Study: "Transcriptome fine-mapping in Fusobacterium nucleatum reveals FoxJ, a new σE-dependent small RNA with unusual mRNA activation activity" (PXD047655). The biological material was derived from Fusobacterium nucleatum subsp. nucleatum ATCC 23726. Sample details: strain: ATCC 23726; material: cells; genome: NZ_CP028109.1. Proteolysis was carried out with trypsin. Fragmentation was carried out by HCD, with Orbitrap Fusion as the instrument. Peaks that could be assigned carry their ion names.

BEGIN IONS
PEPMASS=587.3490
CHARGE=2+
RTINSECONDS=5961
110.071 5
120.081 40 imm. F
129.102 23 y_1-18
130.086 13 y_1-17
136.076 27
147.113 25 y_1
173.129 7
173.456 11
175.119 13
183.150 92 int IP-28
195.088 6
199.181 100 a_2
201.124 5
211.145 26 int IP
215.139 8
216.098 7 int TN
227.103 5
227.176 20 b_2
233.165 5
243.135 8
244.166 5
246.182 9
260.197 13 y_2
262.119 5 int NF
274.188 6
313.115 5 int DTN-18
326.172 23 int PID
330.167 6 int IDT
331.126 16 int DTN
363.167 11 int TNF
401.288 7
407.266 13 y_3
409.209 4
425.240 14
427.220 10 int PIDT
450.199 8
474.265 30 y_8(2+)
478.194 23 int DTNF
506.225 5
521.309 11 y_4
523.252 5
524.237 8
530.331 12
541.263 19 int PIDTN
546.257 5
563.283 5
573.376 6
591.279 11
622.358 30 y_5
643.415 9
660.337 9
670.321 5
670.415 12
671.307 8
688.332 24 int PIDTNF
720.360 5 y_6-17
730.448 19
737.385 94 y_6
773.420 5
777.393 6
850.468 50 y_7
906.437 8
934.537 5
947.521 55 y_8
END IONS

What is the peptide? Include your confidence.
IIPIDTNFLK
ID confidence: very high
Probably co-isolated: GHETFAGEGFSLELIR/3 at m/z 588.30, with y_1 175.12, b_2 195.09, y_3 401.29, y_4 530.33, y_5 643.42, y_6 730.45, y_8 934.54